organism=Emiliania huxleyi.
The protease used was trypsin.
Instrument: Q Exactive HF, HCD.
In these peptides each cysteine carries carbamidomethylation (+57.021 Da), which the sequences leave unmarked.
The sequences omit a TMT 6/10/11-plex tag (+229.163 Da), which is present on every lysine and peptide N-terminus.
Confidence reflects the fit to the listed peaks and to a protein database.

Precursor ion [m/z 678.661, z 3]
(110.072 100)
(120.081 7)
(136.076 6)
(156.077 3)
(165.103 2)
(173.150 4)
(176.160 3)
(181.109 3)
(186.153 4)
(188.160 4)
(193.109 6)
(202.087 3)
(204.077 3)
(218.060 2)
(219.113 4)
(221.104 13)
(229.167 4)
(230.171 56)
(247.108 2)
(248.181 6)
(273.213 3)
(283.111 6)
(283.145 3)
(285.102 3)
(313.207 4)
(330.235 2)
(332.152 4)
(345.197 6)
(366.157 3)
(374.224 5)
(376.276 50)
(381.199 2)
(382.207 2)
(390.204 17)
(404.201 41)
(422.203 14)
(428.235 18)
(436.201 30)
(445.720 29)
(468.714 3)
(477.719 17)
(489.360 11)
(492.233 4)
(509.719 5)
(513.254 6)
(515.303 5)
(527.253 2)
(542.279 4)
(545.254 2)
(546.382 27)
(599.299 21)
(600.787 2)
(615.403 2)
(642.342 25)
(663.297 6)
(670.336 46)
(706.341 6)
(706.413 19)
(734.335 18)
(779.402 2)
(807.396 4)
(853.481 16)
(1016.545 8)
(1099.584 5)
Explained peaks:
y(1)	376.276
y(2)	489.360
y(3)	546.382
y(4)	706.413
y(5)	853.481
y(6)	1016.545
b(2)	492.233
b(4)	663.297
b(5)	734.335
b(6)^2+	436.201
b(7)^2+	509.719
y(4)-NH3^2+	345.197
y(7)-CH4SO	1099.584
y(10)-NH3^2+	706.341
b(2)-CH4SO	428.235
b(3)-CH4SO	542.279
b(4)-CH4SO	599.299
b(5)-CH4SO	670.336
b(6)-CH4SO	807.396
internal-CG	218.060
internal-HM(+15.99)	285.102
imm. H	110.072
imm. F	120.081
imm. Y	136.076
intact tag	230.171
Sequence: M(+15.99)DNGAHM(+15.99)YFCGLK, probability 0.99
Modified residues: oxidation on M1 and oxidation on M7 | Molecular formula: C82[13C]8H138N20[15N]2O25S3 | Calculated monoisotopic mass: 2032.9575 Da | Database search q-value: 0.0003 | Measured neutral mass: 2032.961 Da